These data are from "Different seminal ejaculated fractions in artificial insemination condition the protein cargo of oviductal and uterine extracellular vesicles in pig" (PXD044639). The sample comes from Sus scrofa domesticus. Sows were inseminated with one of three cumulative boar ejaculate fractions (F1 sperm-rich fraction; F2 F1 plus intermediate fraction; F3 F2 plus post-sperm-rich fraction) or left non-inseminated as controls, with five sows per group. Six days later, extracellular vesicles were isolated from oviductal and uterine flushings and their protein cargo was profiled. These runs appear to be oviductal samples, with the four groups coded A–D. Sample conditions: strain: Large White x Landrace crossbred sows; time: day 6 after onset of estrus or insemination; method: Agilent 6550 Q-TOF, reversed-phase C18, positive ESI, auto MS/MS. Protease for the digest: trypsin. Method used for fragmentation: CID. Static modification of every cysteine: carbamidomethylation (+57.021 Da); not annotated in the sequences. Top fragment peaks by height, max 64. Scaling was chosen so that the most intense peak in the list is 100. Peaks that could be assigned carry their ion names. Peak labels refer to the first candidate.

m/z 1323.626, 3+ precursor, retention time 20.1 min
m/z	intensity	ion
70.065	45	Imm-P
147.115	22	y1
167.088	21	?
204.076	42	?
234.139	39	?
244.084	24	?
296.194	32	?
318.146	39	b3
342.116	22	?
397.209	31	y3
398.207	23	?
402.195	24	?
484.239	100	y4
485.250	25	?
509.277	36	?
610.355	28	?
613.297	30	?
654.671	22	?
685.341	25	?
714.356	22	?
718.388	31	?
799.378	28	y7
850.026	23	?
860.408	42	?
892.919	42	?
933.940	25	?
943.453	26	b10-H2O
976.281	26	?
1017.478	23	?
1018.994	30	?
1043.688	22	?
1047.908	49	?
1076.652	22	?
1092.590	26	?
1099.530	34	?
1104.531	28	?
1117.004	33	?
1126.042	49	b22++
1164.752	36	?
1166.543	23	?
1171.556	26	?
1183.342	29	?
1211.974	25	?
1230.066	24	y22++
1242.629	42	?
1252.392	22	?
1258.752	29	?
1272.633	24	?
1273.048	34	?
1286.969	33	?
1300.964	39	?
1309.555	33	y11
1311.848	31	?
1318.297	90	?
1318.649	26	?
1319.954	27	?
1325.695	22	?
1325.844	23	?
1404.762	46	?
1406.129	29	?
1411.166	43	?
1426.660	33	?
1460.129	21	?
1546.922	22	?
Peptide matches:
1. VM(+15.99)AVDALASSHPLTTPAEEVNTPAQISEM(+15.99)FDSISYSK (prob. 0.60)
Measured neutral mass: 3967.856 Da